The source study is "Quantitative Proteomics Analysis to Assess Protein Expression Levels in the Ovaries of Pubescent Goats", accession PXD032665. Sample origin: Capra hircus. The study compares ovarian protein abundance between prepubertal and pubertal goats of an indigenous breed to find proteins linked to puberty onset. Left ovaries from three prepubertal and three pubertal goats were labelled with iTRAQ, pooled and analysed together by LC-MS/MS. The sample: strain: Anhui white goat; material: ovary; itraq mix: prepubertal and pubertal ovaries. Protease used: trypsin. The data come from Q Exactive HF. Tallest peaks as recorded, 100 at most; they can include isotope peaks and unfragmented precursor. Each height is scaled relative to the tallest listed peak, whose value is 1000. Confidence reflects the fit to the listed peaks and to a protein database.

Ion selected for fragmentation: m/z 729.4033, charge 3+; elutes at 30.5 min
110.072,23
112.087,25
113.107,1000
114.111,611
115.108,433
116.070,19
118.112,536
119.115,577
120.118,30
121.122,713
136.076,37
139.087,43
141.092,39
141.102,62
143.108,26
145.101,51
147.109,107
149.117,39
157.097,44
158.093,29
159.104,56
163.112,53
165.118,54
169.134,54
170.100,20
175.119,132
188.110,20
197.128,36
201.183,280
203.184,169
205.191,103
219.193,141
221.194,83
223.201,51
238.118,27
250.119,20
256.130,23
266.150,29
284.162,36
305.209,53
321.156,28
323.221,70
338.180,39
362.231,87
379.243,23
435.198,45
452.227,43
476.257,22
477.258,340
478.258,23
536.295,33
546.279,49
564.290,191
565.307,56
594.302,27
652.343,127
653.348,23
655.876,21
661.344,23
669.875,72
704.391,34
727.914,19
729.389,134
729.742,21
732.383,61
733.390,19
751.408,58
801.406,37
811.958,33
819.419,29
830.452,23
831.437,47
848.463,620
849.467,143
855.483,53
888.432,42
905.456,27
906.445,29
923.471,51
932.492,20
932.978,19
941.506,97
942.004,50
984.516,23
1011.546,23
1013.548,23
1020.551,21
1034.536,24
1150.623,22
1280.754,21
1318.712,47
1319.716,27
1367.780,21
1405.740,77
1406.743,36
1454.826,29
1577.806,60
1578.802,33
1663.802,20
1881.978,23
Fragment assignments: 175.119 y1+; 338.180 y2+; 452.227 y3+; 565.307 y4+; 652.343 y5+; 751.408 y6+; 848.463 y7+; 1280.754 y8+; 1367.780 y9+; 1454.826 y10+; 811.958 y12++; 855.483 y13++; 362.231 b1+; 477.258 b2+; 564.290 b3+; 661.344 b4+; 732.383 b5+; 819.419 b6+; 906.445 b7+; 669.875 b8++; 158.093 y1-NH3+; 321.156 y2-NH3+; 435.198 y3-NH3+; 830.452 y7-H2O+; 831.437 y7-NH3+; 546.279 b3-H2O+; 801.406 b6-H2O+; 888.432 b7-H2O+; 536.295 a3+; 169.134 int PV-CO; 197.128 int PV; 238.118 int SPA-H2O; 256.130 int SPA; 266.150 int PVS-H2O; 284.162 int PVS; 112.087 imm R-NH3; 136.076 imm Y; 305.209 intact tag; 113.107 reporter; 114.111 reporter; 115.108 reporter; 118.112 reporter; 119.115 reporter; 120.118 reporter; 121.122 reporter; 478.258 b2+ isotope; 653.348 y5+ isotope; 733.390 b5+ isotope; 849.467 y7+ isotope
ID: [iTRAQ8plex]-GDSPASSK[iTRAQ8plex]PVSINYR
Confidence: 99%
Modified residues: an iTRAQ 8-plex tag on the N-terminus and an iTRAQ 8-plex tag on K8
Elemental formula: C81[13C]14H156N26[15N]2O30
Theoretical neutral mass: 2185.1953 Da
Precursor error: -3.3 ppm
Bond coverage: 14 of 14
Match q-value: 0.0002
Residues whose order the peaks leave open: none